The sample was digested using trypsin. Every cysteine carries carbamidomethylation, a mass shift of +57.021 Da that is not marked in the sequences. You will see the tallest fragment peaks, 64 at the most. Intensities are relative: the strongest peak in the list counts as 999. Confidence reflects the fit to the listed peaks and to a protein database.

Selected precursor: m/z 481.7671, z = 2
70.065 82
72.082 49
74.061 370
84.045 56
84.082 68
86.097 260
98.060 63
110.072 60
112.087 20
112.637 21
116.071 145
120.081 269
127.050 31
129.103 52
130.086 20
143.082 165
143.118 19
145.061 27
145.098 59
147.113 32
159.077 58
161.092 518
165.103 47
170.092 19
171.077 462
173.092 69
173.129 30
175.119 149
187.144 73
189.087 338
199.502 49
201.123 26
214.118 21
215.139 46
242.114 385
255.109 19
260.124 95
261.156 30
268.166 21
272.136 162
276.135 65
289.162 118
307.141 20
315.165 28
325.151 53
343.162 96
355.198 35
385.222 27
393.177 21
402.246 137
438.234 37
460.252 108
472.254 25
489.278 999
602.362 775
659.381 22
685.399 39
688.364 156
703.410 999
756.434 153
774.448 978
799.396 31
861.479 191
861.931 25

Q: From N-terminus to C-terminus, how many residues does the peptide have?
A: The peptide has 9 residues.

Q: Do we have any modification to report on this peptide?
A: Modifications to report: none.

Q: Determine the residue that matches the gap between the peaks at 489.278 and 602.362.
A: They sit 113.084 apart, and that matches leucine or isoleucine (L/I) (residue mass 113.084).

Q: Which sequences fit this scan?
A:
  TSATLSINR (prob. 0.99)

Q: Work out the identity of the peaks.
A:
y1 +R 175.119
y2 +N 289.162
y3 +I 402.246
y4 +S 489.278
y5 +L 602.362
y6 +T 703.410
y7 +A 774.448
y8 +S 861.479
b2 +TS 189.087
b3 +A 260.124
y2-NH3 272.136
y3-NH3 385.222
y4-NH3 472.254
y6-H2O 685.399
y7-H2O 756.434
b2-H2O 171.077
b3-H2O 242.114
b4-H2O 343.162
a1 74.061
a2 161.092
internal AT-CO 145.098
internal SA 159.077
internal AT 173.092
internal LS-CO 173.129
internal TL-CO 187.144
internal LS 201.123
internal TL 215.139
internal SIN 315.165
imm L/I 86.097
imm R-NH3 112.087